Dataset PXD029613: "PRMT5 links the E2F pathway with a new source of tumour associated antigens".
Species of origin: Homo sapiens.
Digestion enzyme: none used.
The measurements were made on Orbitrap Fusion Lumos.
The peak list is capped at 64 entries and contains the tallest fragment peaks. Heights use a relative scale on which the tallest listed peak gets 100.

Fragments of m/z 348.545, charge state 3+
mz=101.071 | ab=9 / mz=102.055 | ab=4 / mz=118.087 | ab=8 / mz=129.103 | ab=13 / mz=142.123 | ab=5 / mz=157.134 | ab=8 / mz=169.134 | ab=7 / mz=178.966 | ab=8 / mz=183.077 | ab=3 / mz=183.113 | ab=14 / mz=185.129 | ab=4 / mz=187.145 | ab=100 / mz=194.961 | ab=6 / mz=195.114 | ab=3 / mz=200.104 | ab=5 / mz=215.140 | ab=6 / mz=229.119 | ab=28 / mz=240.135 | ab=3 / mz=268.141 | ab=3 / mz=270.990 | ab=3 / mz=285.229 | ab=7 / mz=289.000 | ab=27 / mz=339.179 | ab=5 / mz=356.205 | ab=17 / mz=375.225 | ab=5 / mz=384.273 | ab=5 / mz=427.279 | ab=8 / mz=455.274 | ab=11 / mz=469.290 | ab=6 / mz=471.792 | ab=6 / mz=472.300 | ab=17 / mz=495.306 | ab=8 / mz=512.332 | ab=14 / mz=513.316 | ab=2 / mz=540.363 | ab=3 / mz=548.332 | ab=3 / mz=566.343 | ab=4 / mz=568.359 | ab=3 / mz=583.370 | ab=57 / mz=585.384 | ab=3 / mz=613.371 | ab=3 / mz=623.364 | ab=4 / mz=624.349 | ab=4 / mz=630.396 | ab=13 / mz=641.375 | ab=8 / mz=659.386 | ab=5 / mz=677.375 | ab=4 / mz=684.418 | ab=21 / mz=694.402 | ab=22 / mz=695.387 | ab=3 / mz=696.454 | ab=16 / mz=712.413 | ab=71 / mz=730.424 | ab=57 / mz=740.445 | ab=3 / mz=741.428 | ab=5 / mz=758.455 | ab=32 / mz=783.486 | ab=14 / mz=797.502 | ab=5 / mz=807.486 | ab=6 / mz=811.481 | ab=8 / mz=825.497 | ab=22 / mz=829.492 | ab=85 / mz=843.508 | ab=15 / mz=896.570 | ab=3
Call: TLAQRVKEV
Estimated probability: 99%
Mods: none | Monoisotopic mass: 1042.6135 Da | Share of listed intensity explained: 43% | Backbone bonds with an ion: 7 of 8 | From protein: Lipid droplet-regulating VLDL assembly factor AUP1 (AUP1, Q9Y679) | Precursor neutral mass: 1042.613 Da
What each peak is:
| m/z | ion |
|---|---|
| 101.071 | immonium Q |
| 102.055 | immonium E |
| 118.087 | y1 |
| 187.145 | a2 |
| 215.140 | b2 |
| 229.119 | y2-H2O |
| 356.205 | int(AQR) |
| 375.225 | y3 |
| 384.273 | int(RVK) |
| 455.274 | int(AQRV) |
| 469.290 | int(LAQR) |
| 471.792 | y8²⁺ |
| 512.332 | int(QRVK) |
| 513.316 | int(RVKE) |
| 613.371 | y5-NH3 |
| 630.396 | y5 |
| 740.445 | y6-H2O |
| 741.428 | y6-NH3 |
| 758.455 | y6 |
| 797.502 | b7 |
| 811.481 | y7-H2O |
| 829.492 | y7 |